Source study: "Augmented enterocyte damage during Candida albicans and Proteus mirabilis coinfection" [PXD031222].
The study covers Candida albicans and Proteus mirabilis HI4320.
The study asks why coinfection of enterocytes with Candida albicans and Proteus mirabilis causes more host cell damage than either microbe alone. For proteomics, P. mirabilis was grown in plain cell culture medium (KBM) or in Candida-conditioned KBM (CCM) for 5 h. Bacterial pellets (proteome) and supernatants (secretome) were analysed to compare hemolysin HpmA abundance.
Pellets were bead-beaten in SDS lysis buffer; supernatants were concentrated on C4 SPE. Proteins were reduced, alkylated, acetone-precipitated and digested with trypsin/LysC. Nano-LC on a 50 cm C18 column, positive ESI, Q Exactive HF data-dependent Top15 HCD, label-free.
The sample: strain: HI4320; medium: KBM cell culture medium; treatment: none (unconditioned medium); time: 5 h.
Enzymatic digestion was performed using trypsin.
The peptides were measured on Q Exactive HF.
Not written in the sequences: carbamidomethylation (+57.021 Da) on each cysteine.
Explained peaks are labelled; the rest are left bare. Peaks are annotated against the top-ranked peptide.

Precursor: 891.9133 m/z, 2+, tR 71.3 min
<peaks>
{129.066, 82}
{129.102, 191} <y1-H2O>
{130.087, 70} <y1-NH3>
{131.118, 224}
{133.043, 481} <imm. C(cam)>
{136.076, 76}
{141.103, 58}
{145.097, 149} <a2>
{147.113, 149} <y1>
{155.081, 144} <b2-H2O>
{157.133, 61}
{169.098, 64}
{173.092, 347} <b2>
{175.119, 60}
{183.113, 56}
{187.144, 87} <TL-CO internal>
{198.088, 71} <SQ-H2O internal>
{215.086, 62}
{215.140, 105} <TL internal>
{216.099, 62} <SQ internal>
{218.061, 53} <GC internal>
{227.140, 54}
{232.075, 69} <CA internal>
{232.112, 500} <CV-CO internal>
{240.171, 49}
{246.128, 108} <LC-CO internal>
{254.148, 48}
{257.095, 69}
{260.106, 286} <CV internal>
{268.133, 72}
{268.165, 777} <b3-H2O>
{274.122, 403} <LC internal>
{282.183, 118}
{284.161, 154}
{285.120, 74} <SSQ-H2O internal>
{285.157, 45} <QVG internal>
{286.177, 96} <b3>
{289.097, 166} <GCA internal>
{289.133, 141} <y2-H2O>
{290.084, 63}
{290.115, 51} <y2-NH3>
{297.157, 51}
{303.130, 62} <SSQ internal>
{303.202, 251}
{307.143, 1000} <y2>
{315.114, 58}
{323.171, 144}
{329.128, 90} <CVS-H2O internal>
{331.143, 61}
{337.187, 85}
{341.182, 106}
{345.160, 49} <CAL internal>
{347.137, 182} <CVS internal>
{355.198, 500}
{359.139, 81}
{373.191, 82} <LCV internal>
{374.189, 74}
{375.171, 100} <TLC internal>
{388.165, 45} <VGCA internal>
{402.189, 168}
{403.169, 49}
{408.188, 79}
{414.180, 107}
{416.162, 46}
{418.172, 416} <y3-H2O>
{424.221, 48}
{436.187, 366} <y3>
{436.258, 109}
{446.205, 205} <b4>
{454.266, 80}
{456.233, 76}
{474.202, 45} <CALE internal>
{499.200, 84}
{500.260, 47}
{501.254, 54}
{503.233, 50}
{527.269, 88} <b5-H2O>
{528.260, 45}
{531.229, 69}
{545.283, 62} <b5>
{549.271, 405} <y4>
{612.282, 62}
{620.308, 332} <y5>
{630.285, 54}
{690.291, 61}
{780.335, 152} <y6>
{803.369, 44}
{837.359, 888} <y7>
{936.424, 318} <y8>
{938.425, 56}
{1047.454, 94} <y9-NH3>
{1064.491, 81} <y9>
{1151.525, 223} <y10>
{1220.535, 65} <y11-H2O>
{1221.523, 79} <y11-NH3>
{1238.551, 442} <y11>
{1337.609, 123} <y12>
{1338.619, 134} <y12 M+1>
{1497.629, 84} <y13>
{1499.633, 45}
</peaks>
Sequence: ATLCVSSQVGCALECK [confident, 99%]
Modified residues: only the fixed ones; Molecular formula: C71H123N21O26S3; Theoretical neutral mass: 1781.8110 Da; Precursor error: +0.6 ppm; Organism: Proteus mirabilis; Observed mass: 1781.812 Da